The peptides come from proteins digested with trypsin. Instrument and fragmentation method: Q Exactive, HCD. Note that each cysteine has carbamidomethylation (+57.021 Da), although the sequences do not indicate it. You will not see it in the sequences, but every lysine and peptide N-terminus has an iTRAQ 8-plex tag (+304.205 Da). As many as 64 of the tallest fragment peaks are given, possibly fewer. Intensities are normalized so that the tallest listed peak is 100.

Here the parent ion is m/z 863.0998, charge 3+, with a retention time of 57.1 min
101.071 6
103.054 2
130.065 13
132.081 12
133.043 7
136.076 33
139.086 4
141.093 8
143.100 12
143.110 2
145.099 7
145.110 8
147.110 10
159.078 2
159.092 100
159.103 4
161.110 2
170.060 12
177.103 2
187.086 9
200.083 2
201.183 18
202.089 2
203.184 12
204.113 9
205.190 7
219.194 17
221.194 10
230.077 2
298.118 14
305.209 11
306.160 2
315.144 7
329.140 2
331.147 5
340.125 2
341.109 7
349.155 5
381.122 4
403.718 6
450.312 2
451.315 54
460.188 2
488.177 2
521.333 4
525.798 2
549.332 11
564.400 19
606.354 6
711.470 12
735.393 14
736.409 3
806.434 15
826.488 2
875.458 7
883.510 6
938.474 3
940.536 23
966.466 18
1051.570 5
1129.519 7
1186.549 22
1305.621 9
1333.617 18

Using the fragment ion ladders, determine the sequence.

The precursor at m/z 863.0998, charge 3+, has a neutral mass of 2586.278 Da.

y ladder from the C-terminus, baseline water + proton = 19.018:
y1 451.315: +432.297 = K(+304.21)
y2 564.400: +113.085 = L/I
y3 711.470: +147.070 = F
y4 826.488: +115.018 = D
y5 883.510: +57.022 = G
y6 940.536: +57.026 = G
Last y -> MH+ (whole peptide): 1646.75 = a stretch of undetermined residues

The b ions, taken from the N-terminus, build up from a proton (1.007):
b2 549.332: +548.325 = tentatively F + P, or L/I + M, after taking off the terminal +304.21, order unknown
b3 606.354: +57.022 = G
b4 735.393: +129.039 = E
b5 806.434: +71.041 = A
b6 966.466: +160.032 = C(+57.02)
b7 1129.519: +163.053 = Y
b8 1186.549: +57.030 = G
b9 1333.617: +147.068 = F

Given the precursor mass, the b ion at 1333.617 and the y ion at 940.536 break bonds that are 314.14 apart: tentatively Q + W, order unknown

Result: <gap 548.325>GEACYGF<gap 314.14>GGDFLK, incomplete where a mass is shown. Leu and Ile weigh the same, so both are written L.

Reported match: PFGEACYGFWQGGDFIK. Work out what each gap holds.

548.325 = (+304.21)-PF (calculated 548.327)
314.14 = WQ (calculated 314.138)
The peptide's calculated mass is 2586.283 Da.

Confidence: confident, 99%
Fragment annotation: 159.092 is imm. W; 451.315 is y1; 136.076 is imm. Y; 940.536 is y6; 1186.549 is b8; 564.400 is y2; 966.466 is b6; 1333.617 is b9; 806.434 is b5; 735.393 is b4; 711.470 is y3; 305.209 is whole tag; 549.332 is b2; 1305.621 is a9; 133.043 is imm. C(cam); 315.144 is internal WQ; 1129.519 is b7; 883.510 is y5; 101.071 is imm. Q; 606.354 is b3; 1051.570 is y7-17; 381.122 is internal CYG; 521.333 is a2; 938.474 is a6; 525.798 is y7-18^2; 826.488 is y4; 230.077 is internal GGD